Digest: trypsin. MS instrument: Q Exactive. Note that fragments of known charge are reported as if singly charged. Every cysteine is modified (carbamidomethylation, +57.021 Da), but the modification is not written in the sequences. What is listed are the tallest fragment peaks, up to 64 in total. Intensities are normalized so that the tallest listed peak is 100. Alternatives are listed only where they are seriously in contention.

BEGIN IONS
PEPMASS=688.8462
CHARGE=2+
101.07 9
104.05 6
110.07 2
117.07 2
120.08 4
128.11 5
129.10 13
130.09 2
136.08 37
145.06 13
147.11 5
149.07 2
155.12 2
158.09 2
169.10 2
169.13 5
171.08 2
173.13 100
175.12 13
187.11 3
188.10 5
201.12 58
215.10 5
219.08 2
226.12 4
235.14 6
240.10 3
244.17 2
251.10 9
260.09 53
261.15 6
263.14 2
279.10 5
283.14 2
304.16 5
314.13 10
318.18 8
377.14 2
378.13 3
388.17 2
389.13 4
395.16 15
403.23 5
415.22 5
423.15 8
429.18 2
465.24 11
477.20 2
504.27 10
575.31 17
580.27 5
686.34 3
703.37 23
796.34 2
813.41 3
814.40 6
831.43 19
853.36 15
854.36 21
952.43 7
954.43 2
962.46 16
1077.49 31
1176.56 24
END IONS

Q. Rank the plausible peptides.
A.
  TVVDMQQATVER: 0.99

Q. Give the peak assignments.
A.
  101.07 imm(Q)
  104.05 imm(M)
  158.09 y1-NH3
  173.13 a2
  175.12 y1
  187.11 int VD-CO
  201.12 b2
  215.10 int VD
  304.16 y2
  403.23 y3
  415.22 b4
  504.27 y4
  575.31 y5
  580.27 y10-NH3^2+
  686.34 y6-NH3
  703.37 y6
  813.41 y7-H2O
  814.40 y7-NH3
  831.43 y7
  962.46 y8
  1077.49 y9
  1176.56 y10

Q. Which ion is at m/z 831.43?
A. m/z 831.43, ion y7, the last 7 residues (QQATVER), charge 1+.

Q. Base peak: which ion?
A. The identity of the m/z 173.13 peak is a2: the first 2 residues (TV), charge 1+, minus CO.

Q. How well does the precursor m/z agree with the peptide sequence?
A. m/z calculated: 688.8456. Resulting error: +0.9 ppm.

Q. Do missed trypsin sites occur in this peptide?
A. Missed cleavages: none.